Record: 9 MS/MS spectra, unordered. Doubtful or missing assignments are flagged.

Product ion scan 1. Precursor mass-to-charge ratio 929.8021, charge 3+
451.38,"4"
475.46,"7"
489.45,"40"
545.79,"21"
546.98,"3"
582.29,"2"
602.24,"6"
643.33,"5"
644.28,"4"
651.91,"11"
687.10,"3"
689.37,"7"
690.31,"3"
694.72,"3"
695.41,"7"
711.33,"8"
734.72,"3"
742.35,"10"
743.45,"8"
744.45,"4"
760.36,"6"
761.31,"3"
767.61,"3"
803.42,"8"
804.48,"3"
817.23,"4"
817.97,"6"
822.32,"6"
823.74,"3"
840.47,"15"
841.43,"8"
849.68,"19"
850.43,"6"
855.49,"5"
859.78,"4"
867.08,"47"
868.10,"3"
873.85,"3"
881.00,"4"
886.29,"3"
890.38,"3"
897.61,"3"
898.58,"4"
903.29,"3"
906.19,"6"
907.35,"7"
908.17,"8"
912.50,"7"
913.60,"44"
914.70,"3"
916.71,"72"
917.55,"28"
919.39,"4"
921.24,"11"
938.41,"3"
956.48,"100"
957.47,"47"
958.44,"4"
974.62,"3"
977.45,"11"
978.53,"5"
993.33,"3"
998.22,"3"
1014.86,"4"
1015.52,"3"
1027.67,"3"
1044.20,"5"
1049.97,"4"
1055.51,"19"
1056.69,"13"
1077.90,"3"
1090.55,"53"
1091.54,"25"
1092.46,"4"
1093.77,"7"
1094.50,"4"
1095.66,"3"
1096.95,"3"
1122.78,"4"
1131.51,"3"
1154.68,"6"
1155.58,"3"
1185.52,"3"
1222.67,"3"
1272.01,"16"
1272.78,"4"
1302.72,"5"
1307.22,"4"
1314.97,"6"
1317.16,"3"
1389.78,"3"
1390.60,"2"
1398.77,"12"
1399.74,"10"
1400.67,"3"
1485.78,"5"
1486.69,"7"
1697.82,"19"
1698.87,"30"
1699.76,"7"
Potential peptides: unknown

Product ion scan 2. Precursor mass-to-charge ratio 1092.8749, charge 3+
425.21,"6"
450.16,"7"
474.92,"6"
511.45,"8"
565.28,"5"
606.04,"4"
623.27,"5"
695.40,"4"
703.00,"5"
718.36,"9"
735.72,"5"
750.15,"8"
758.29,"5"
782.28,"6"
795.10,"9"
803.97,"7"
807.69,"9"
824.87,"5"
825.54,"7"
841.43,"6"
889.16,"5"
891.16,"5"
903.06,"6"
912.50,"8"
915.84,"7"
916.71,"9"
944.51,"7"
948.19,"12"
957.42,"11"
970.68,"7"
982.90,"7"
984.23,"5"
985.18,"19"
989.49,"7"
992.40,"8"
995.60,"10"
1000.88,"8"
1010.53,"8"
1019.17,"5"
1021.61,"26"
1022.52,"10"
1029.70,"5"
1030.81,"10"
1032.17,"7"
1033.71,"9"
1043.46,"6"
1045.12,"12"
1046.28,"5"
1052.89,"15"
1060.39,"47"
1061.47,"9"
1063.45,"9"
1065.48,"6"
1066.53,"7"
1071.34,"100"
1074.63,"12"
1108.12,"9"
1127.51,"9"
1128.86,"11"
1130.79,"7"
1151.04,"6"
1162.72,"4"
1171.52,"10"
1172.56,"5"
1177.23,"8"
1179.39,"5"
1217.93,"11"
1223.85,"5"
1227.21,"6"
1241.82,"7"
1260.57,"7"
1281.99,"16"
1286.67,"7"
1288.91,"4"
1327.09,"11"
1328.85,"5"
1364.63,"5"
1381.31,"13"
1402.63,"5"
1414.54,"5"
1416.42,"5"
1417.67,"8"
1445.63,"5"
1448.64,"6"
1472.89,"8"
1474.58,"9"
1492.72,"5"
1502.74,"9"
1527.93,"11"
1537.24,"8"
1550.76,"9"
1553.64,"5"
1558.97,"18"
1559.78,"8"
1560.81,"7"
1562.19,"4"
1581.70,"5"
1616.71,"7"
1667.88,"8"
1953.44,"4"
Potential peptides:
* [+304.2071]-SIM[+15.9949]AAAGVPVVEGYHGEDQSDQC[+45.9877]LK[+304.2071] selected as M+2, 90%
Mods: a TMTpro tag on the N-terminus, oxidation on M3, methylthio (MMTS) blocking on C23 and a TMTpro tag on K25 | Residues whose order the peaks leave open: S1-G7, P9-V10, V11-G13, Y14-H15, G16-E17, S20-D21, C23-K25
Assigned peaks:
b8 2+ 511.45
y4 841.43
b8 1021.61
b8 isotope 1022.52
y15 2+ 1029.70
y6 1043.46
b18 2+ 1052.89
y17 2+ 1127.51
y7 1171.52
y7 isotope 1172.56
y18 2+ 1177.23
b21 2+ or b10 1217.93
b22 2+ 1281.99
y8 1286.67
y10 1472.89
b13 1502.74

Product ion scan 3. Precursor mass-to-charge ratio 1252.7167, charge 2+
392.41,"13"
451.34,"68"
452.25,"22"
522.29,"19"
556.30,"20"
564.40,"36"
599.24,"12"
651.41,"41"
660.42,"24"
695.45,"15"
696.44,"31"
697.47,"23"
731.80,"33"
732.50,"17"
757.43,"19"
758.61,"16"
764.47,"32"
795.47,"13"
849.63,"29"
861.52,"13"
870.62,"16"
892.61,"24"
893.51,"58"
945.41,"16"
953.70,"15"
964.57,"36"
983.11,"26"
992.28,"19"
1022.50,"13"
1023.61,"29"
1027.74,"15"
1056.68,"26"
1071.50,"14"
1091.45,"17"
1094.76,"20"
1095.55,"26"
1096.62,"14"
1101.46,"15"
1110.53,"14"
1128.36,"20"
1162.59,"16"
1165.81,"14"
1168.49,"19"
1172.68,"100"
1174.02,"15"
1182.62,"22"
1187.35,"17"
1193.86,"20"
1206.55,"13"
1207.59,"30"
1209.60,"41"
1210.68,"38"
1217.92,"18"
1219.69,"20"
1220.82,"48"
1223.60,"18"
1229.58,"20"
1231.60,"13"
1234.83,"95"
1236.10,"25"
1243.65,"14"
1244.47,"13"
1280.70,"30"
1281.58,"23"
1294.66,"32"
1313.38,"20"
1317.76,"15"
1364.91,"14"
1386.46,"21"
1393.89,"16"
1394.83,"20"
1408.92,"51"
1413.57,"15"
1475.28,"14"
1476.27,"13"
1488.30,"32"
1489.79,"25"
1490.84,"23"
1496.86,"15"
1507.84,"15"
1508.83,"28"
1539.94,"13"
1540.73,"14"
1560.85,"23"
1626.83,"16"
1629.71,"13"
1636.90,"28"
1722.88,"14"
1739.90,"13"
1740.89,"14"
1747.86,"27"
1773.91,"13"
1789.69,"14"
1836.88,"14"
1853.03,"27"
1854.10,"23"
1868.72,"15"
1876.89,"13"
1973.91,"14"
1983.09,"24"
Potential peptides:
* [+304.2071]-ILEAHQNVAQMSLIEAK[+304.2071] selected as M+1, 98%
Mods: a TMTpro tag on the N-terminus and a TMTpro tag on K17 | Residues whose order the peaks leave open: I1-E3, A4-Q6
Assigned peaks:
y1 451.34
y1 isotope 452.25
y2 522.29
y3 651.41
b3 660.42
y4 764.47
b13 2+ 870.62
y6 964.57
y7 1095.55
y7 isotope 1096.62
b7 1110.53
b8 1209.60
b8 isotope 1210.68
y8 1223.60
b9 1280.70
b9 isotope 1281.58
y9 1294.66
y10 1393.89
b10 1408.92
y11-H2O 1489.79
y11 1507.84
b11 1539.94
b12 1626.83
b13-NH3 1722.88
b13 1739.90
b13 isotope 1740.89
b14 1853.03
b14 isotope 1854.10

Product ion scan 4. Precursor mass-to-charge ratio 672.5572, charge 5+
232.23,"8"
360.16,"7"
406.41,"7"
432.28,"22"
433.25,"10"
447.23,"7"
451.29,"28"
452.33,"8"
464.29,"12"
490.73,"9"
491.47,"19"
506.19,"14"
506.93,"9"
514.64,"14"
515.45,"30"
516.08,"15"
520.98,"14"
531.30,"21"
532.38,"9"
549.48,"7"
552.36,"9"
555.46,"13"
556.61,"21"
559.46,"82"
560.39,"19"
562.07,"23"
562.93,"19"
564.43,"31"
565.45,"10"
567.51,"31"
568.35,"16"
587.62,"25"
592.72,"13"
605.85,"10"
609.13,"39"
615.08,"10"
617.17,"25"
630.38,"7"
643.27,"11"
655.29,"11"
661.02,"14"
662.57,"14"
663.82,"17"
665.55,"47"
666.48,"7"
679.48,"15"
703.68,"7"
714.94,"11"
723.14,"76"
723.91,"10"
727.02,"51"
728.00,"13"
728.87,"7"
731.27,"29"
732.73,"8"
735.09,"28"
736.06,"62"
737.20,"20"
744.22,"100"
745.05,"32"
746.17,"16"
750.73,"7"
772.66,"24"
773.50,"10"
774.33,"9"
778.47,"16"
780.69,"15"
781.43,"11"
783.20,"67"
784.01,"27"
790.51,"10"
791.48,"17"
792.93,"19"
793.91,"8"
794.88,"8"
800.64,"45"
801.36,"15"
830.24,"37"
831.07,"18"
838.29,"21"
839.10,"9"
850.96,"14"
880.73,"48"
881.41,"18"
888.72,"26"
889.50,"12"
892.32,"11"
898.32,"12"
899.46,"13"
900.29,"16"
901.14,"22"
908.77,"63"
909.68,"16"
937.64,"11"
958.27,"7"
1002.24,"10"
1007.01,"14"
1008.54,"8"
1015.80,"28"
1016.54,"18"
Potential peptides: no confident match

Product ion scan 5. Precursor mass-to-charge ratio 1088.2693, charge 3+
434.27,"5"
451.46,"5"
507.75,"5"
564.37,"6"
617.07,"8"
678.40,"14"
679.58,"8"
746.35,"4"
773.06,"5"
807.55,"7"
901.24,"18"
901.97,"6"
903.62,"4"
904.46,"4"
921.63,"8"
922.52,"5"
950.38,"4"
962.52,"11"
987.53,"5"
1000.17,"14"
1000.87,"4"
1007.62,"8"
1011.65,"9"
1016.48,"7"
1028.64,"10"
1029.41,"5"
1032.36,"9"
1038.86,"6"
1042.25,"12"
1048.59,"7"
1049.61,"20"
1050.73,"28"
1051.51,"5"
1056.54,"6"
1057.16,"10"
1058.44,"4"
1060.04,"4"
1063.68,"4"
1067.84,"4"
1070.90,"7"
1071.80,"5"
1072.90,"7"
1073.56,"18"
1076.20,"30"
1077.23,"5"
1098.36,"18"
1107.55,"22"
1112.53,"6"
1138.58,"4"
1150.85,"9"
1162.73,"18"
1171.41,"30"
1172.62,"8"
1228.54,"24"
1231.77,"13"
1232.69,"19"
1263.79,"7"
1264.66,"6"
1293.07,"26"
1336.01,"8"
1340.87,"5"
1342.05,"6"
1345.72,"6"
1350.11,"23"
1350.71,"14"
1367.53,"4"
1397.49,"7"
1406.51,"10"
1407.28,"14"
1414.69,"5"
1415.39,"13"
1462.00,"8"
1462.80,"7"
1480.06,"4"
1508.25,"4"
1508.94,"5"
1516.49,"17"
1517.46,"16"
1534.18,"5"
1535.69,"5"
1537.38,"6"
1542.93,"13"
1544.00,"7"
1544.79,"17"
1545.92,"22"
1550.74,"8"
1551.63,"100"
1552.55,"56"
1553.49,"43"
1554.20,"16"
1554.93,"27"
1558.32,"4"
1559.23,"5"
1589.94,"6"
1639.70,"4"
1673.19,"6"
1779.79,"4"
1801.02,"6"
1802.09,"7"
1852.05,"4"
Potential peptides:
* [+304.2071]-ETSQVILRPSSSPNPTTIQNENLK[+304.2071] selected as M+1, 75%
* [+304.2071]-ETSQVILRPSSSPN[+0.9840]PTTIQNENLK[+304.2071], 20%
Assigned peaks under the best match:
y1 451.46
y2 564.37
y3 678.40
y3 isotope 679.58
y4 807.55
b14 2+ 901.24
y5-H2O 903.62
y5 921.63
y5 isotope 922.52
b6 962.52
b16 2+ 1000.17
y6 1049.61
b17 2+ 1050.73
b18-H2O 2+ 1098.36
b18 2+ 1107.55
y18 2+ 1150.85
y7 1162.73
b19 2+ 1171.41
b20 2+ 1228.54
b8 1231.77
y8 1263.79
y8 isotope 1264.66
b21 2+ 1293.07
b22 2+ 1350.11
y23 2+ 1414.69
y10 1462.00
b12 1589.94
b14 1801.02
b14 isotope 1802.09

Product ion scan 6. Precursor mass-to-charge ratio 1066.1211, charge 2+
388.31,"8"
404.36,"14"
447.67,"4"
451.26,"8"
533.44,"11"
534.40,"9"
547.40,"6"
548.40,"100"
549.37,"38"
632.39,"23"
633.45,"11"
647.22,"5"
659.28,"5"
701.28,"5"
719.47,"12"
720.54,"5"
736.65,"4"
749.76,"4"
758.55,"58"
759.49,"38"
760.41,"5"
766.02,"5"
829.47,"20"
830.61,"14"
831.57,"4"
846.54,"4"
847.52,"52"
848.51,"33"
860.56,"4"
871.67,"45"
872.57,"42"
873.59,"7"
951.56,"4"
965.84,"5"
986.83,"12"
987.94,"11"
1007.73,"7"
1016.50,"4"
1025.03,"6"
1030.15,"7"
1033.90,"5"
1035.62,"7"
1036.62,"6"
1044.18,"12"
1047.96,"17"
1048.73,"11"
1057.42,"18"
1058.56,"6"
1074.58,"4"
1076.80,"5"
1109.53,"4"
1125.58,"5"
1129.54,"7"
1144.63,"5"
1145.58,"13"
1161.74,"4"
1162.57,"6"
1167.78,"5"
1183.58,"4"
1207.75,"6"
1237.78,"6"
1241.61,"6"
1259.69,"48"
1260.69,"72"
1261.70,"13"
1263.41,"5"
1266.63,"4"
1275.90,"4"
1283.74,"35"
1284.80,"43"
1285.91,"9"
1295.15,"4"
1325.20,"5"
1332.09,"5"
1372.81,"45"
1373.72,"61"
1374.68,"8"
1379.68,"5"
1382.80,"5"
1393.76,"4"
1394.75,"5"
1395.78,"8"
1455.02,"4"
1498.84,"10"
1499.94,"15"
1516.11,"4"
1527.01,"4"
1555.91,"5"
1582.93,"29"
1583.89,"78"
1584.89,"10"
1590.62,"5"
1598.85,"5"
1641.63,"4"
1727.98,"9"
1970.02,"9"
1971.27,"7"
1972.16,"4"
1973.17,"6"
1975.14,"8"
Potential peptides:
* [+304.2071]-VEVSQPEADLPLPK[+304.2071] selected as M+1, 98%
Mods: a TMTpro tag on the N-terminus and a TMTpro tag on K14 | Residues whose order the peaks leave open: P6-A8, P11-L12
Assigned peaks:
b1 404.36
y1 451.26
b2 533.44
y2 548.40
y2 isotope 549.37
b3 632.39
b3 isotope 633.45
b4 719.47
b4 isotope 720.54
y4 758.55
b5-H2O 829.47
b5 847.52
b5 isotope 848.51
y5 871.67
y6 986.83
precursor-NH3 2+ 1057.42
b8 1144.63
b9-H2O 1241.61
b9 1259.69
y9 1283.74
b10 1372.81
y10-H2O 1393.76
y10-NH3 1394.75
y11 1498.84
b12 1582.93

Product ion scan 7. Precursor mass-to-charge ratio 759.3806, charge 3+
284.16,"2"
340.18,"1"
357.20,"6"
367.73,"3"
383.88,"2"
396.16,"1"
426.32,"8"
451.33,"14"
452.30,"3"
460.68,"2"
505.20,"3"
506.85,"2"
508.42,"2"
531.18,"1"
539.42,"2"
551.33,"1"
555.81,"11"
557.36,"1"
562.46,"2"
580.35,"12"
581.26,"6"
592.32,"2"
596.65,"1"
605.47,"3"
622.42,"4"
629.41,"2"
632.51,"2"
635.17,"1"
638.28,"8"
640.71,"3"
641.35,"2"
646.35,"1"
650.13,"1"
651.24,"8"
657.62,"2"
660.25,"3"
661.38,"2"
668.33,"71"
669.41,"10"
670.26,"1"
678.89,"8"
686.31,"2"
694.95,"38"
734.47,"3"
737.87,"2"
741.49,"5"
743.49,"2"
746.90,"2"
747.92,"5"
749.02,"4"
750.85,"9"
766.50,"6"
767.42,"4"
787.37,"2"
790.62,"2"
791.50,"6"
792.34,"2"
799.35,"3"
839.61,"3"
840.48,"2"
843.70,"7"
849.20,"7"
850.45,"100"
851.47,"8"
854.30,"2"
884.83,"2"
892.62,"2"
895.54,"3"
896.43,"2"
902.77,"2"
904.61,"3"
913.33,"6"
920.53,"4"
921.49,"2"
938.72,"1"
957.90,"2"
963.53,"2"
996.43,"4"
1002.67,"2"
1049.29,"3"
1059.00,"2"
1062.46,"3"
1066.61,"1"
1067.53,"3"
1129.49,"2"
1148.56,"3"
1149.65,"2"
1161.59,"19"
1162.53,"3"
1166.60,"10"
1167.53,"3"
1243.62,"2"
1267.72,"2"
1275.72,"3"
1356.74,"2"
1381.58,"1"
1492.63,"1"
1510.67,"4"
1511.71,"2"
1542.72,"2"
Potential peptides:
* TFLETSTDTAVTNEWEK[+304.2071], 99%
Mods: a TMTpro tag on K17 | Precursor error: +0.8 ppm | Residues whose order the peaks leave open: T1-T5, T7-T9, N13-E14
Assigned peaks:
y1 451.33
y1 isotope 452.30
y6 2+ 555.81
y2 580.35
y2 isotope 581.26
b5 592.32
y7 2+ 605.47
a6 651.24
y3 766.50
y3 isotope 767.42
y11 2+ 799.35
b9 996.43
b10 1067.53
b11-H2O 1148.56
b11-H2O isotope 1149.65
b11 1166.60
b11 isotope 1167.53
b12 1267.72
b14 1510.67
b14 isotope 1511.71

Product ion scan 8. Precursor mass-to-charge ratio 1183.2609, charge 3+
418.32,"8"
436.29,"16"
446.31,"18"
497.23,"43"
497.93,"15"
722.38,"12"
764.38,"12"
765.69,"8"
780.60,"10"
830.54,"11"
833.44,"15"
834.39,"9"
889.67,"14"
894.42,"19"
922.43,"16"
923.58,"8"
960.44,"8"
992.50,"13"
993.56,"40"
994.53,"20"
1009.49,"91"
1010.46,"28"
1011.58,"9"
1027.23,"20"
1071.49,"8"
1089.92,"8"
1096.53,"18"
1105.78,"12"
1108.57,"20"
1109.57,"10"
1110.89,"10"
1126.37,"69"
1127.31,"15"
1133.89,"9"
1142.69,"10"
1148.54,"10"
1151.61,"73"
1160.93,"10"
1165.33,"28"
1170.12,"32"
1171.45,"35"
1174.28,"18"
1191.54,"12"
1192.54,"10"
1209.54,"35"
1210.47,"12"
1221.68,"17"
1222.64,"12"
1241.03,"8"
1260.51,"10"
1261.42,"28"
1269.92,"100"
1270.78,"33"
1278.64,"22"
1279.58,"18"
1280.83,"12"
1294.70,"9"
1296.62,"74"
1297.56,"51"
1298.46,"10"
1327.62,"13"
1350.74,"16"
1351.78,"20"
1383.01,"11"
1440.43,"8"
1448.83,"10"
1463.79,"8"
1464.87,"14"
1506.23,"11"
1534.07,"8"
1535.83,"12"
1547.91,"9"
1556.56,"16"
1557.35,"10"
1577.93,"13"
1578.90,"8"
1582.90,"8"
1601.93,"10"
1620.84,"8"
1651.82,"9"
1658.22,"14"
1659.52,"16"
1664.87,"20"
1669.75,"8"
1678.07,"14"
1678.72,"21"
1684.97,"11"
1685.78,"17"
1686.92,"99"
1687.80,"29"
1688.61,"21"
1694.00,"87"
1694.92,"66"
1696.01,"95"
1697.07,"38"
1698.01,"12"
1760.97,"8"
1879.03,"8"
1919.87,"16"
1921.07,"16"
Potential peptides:
* [+304.2071]-MTNNEDSLSPTSSTLSNLELDAAEK[+304.2071]DR selected as M+1, 70%
* [+304.2071]-MTNNEDSLSPTSSTLSN[+0.9840]LELDAAEK[+304.2071]DR, 25%
Assigned peaks under the best match:
b1 436.29
y6 2+ 497.23
y3 722.38
y13 2+ 889.67
b5 894.42
y5 922.43
y5 isotope 923.58
y6 993.56
y6 isotope 994.53
b6 1009.49
b6 isotope 1010.46
y16 2+ 1027.23
b7 1096.53
y7 1108.57
y7 isotope 1109.57
y18 2+ 1126.37
b8-H2O 1191.54
b8 1209.54
b8 isotope 1210.47
y8 1221.68
y8 isotope 1222.64
y21 2+ 1269.92
b9-H2O 1278.64
b9 1296.62
b9 isotope 1297.56
y9 1350.74
y24-NH3 2+ 1440.43
y24 2+ 1448.83
y10 1463.79
y25 2+ 1506.23
y26 2+ 1556.56
y11 1577.93
y11 isotope 1578.90
y12 1664.87
b26-H2O 2+ 1678.07
b26 2+ 1686.92
y13-NH3 1760.97
y14 1879.03

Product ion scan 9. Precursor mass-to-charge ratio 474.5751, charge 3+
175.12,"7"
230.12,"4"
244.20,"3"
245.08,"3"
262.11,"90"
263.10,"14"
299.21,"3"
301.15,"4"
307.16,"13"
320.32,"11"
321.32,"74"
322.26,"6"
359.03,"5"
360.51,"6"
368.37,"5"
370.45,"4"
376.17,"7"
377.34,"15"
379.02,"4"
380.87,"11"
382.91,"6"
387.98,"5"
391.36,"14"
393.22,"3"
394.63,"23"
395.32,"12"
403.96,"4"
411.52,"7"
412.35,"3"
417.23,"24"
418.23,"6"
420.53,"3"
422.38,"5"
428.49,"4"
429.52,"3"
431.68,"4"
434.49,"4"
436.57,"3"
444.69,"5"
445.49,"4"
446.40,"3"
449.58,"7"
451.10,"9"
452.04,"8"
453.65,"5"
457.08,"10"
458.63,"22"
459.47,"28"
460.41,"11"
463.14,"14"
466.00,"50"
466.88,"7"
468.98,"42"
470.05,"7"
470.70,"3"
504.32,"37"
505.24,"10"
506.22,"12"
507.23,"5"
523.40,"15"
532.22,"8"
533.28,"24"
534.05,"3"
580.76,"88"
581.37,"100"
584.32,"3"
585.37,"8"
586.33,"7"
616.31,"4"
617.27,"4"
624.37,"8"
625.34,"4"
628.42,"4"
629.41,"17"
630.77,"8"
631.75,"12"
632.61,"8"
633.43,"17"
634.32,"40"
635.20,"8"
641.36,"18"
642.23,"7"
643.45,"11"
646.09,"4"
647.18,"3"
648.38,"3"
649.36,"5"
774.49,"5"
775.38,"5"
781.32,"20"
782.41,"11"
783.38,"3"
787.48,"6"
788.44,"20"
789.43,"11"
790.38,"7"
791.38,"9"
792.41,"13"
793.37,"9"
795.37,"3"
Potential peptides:
* [+304.2071]-AQHFQEN[+0.9840]SR, 99%
Mods: a TMTpro tag on the N-terminus and deamidation on N7 | Precursor error: +1.0 ppm | Residues whose order the peaks leave open: none
Assigned peaks:
y1 175.12
y2 262.11
b3 2+ 321.32
b1 376.17
y6 2+ 391.36
b4 2+ 394.63
b2 504.32
b2 isotope 505.24
y4 506.22
y4 isotope 507.23
b6 2+ 523.40
b7 2+ 580.76
y5 634.32
y5 isotope 635.20
b3 641.36
b3 isotope 642.23
y6 781.32
y6 isotope 782.41
b4 788.44
b4 isotope 789.43

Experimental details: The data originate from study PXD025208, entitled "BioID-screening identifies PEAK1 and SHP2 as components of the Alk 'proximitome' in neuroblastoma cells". Biological source: Homo sapiens. Sample details: strain: neuroblastoma cell line expressing inducible ALK-BirA*; material: cells; extract: streptavidin pull-down of biotinylated proteins. The digest was prepared with trypsin. Recorded with CID fragmentation (instrument: Orbitrap Fusion Lumos). Fragment masses are of low resolution, good to about 0.5 m/z.